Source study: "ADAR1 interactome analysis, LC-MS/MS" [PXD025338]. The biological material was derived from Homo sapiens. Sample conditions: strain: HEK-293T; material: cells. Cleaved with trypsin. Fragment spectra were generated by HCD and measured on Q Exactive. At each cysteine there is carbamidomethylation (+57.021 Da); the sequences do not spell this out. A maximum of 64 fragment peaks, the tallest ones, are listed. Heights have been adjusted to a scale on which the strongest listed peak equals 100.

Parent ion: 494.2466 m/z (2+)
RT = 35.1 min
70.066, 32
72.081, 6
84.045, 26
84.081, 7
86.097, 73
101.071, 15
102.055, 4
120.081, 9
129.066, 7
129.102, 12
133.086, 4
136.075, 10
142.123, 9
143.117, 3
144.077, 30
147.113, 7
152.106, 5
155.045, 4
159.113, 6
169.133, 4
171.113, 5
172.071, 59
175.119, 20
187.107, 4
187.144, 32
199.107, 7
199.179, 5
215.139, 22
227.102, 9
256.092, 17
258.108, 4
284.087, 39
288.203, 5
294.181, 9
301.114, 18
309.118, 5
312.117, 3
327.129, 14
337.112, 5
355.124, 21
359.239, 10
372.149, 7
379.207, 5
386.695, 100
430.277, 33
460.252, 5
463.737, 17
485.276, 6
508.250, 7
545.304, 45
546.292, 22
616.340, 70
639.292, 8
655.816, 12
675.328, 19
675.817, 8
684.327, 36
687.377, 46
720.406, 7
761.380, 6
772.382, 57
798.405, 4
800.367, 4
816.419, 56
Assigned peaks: 175.119: y1 +R; 288.203: y2 +L; 359.239: y3 +A; 430.277: y4 +A; 545.304: y5 +D; 616.340: y6 +A; 687.377: y7 +A; 816.419: y8 +E; 172.071: b1 +(carb)-Q; 301.114: b2 +E; 372.149: b3 +A; 798.405: y8-H2O; 284.087: b2-NH3; 355.124: b3-NH3; 144.077: a1; 258.108: int(AAD); 84.045: E-H2O immonium; 86.097: L/I immonium; 101.071: Q immonium; 102.055: E immonium
Proposed peptides:
  (carb)-QEAADAALR, 80%
Neutral mass: 986.479 Da